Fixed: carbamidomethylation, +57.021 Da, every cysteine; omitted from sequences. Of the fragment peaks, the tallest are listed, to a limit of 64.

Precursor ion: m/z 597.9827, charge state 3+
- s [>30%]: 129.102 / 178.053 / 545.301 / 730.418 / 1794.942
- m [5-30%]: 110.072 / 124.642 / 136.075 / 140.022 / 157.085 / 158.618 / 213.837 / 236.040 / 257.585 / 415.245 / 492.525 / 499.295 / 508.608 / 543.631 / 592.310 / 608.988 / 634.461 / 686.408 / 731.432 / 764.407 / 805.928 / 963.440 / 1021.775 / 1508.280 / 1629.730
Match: YTGNKDAAAAVGKAVAER [about even]
Neutral mass: 1790.926 Da
Annotated peaks:
136.075  immonium Y
415.245  y8++
545.301  y5
592.310  prec-NH3+++
730.418  y7
764.407  y16++
805.928  y17-H2O++
963.440  b10

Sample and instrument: Organism(s): Escherichia coli. Recorded for this sample: strain: chi1488 (minicell-producing); material: minicells (cell poles); extract: anti-GFP pull-down of MS2-GFP-bound RNA, on-bead tryptic digest. Protein digestion was performed with trypsin. The instrument in this experiment was Q Exactive Plus. The peak lists were processed by MaxQuant, which moves fragments of known charge to their 1+ m/z.